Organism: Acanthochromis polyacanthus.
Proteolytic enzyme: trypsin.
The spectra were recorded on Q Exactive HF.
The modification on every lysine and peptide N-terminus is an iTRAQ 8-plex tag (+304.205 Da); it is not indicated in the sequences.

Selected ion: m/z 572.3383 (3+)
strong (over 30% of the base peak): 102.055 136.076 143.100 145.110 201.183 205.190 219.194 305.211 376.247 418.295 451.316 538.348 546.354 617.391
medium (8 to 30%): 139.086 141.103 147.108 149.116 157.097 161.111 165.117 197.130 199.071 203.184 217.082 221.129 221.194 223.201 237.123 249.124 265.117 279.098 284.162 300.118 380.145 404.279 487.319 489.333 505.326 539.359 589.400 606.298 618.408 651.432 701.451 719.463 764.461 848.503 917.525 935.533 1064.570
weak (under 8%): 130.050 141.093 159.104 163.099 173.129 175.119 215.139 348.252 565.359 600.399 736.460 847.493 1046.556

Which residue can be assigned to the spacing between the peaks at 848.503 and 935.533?
It works out to 87.030, which fits serine (S) (residue mass 87.032).

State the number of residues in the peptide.
It has 10 residues.

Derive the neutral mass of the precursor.
The calculation (m/z − 1.00728) × 3 returns 1713.993 Da.

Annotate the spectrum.
451.32	y1 +K
538.35	y2 +S
651.43	y3 +I
418.30	b1 +L
505.33	b2 +S
618.41	b3 +L
719.46	b4 +T
848.50	b5 +E
935.53	b6 +S
1064.57	b7 +E
487.32	b2-H2O
600.40	b3-H2O
701.45	b4-H2O
917.53	b6-H2O
1046.56	b7-H2O
102.06	imm E
305.21	tag ion

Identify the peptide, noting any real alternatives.
LSLTESEISK
Reliability: 99%